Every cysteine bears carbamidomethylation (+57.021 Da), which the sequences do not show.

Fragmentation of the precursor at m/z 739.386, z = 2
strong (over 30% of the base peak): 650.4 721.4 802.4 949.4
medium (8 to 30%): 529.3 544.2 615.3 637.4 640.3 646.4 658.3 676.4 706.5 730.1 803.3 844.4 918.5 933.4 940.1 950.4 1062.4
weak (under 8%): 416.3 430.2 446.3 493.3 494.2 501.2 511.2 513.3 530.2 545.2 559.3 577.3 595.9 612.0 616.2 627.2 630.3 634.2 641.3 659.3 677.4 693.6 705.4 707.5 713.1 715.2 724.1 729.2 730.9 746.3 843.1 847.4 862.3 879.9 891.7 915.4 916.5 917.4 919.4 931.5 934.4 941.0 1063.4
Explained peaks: 446.3 y5, 634.2 y7 +ST, 705.4 y8 +A, 802.4 y9 +P, 949.4 y10 +F, 1062.4 y11 +I, 646.4 y13(2+) +TQ, 416.3 b4, 529.3 b5 +I, 676.4 b6 +F, 844.4 b8 +PA, 637.4 y13-18(2+), 511.2 b5-18, 658.3 b6-18, 501.2 a5, 677.4 b6 iso1, 803.3 y9 iso1, 950.4 y10 iso1, 1063.4 y11 iso1
Proposed peptides:
  VSTQIFPASTGGGQK | 0.99
Modifications: none
Molecular formula: C64H104N18O22
Theoretical neutral mass: 1476.7573 Da
Intensity explained: 54%
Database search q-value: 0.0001
Measured neutral mass: 1476.757 Da
Stretches of unproven order: V1-S2, T3-Q4, S9-T10, G11-K15

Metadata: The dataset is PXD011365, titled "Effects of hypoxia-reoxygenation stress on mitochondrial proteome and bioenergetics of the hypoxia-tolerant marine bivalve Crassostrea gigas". In terms of species, the sample is from Magallana gigas. Sample details: material: gill mitochondria; extract: phosphoprotein-enriched mitochondrial proteins. The proteins had been digested by trypsin. Fragment m/z values are accurate only to about 0.5.